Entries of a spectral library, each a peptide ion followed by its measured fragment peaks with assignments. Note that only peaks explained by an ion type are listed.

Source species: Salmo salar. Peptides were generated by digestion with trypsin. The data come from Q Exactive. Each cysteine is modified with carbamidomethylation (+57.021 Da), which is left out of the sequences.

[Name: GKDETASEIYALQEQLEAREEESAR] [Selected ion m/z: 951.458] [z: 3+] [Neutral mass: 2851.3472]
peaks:
175.119 11.3 <y1>
186.124 19.6 <b2>
283.139 5.3 <b3-H2O>
301.153 13.2 <b3>
333.188 9.4 <y3>
346.127 5.5 <int DET>
462.228 6.1 <y4>
591.272 6.5 <y5>
659.326 8.1 <y11++>
844.418 10.8 <y14++>
879.937 18.8 <y15++>
945.459 10.3 <p-H2O+++>
961.462 47.5 <y16++>
1082.530 28.4 <y18++>
1126.042 50.2 <y19++>
1126.549 100.0 <y19++ 13C>
1161.563 58.6 <y20++>
1268.110 9.0 <y22-NH3++>
1276.611 31.2 <y22++>
END
Probability correct: 99%

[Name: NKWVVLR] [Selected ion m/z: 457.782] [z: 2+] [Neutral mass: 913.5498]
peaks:
175.119 25.4 <y1>
226.118 19.5 <b2-NH3>
387.271 13.0 <y3>
449.266 16.1 <p-NH3++>
486.339 53.3 <y4>
672.419 100.0 <y5>
END
Probability correct: 95%

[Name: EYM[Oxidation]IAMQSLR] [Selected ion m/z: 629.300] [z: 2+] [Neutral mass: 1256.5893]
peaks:
175.119 31.3 <y1>
265.118 65.0 <a2>
293.113 40.5 <b2>
331.144 16.0 <int AMQ>
375.235 17.3 <y3>
422.136 67.3 <b3-H2O>
503.293 26.6 <y4>
634.333 43.4 <y5>
705.371 100.0 <y6>
818.455 47.9 <y7>
901.492 32.4 <y8-CH4SO>
965.489 5.7 <y8>
END
Probability correct: 99%

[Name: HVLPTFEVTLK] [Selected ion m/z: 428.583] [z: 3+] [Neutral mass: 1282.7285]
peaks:
183.113 8.9 <int VT-H2O>
201.123 12.4 <int VT>
209.139 30.6 <a2>
237.134 50.5 <b2>
249.123 11.1 <int TF>
260.197 20.9 <y2>
277.118 20.4 <int FE>
312.156 12.9 <int EVT-H2O>
330.164 9.2 <int EVT>
332.208 100.0 <b3-H2O>
350.218 83.3 <b3>
361.244 27.1 <y3>
376.185 2.0 <int FEV>
442.302 1.8 <y4-H2O>
460.313 22.5 <y4>
477.236 2.2 <int TFEV>
530.308 18.8 <b5-H2O>
548.317 11.4 <b5>
571.345 9.9 <y5-H2O>
589.356 28.5 <y5>
677.374 2.4 <b6-H2O>
695.389 1.8 <b6>
736.426 11.9 <y6>
806.422 5.9 <b7-H2O>
END
Probability correct: 99%